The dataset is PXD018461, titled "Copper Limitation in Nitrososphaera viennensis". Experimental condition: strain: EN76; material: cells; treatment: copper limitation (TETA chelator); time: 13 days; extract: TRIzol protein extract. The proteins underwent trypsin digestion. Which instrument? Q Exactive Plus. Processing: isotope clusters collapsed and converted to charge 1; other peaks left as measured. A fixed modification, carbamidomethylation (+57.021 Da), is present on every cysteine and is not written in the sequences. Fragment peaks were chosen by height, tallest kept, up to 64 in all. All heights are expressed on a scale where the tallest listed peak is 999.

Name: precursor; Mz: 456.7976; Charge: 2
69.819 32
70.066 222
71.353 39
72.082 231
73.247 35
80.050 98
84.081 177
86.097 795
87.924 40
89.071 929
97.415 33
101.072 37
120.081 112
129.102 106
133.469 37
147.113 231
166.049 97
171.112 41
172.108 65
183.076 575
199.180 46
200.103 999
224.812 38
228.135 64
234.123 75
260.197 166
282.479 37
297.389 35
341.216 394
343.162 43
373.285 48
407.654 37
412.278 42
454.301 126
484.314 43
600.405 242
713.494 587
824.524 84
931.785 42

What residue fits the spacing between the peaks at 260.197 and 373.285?
The gap comes to 113.088. The residue that fits is leucine or isoleucine (L/I), residue mass 113.084.

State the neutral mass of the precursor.
Evaluating 2 × (m/z − 1.00728) gives 911.581 Da.

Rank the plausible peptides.
AQLVQLLK [almost certain]

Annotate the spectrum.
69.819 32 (?)
70.066 222 (?)
71.353 39 (?)
72.082 231 (V immonium)
73.247 35 (?)
80.050 98 (?)
84.081 177 (K-17 immonium)
86.097 795 (L/I immonium)
87.924 40 (?)
89.071 929 (?)
97.415 33 (?)
101.072 37 (Q immonium)
120.081 112 (?)
129.102 106 (y(1)-18)
133.469 37 (?)
147.113 231 (y(1))
166.049 97 (?)
171.112 41 (?)
172.108 65 (a(2))
183.076 575 (b(2)-17)
199.180 46 (?)
200.103 999 (b(2))
224.812 38 (?)
228.135 64 (internal VQ)
234.123 75 (?)
260.197 166 (y(2))
282.479 37 (?)
297.389 35 (?)
341.216 394 (internal QLV)
343.162 43 (?)
373.285 48 (y(3))
407.654 37 (?)
412.278 42 (?)
454.301 126 (internal LVQL)
484.314 43 (y(4)-17)
600.405 242 (y(5))
713.494 587 (y(6))
824.524 84 (y(7)-17)
931.785 42 (?)

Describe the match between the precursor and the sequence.
With a calculated m/z of 456.7975, the error comes to +0.3 ppm.

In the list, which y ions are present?
y1, y2, y3, y5 and y6.

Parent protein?
Putative alcohol dehydrogenase protein (adh3, A0A060HJ48), residues 301 to 308.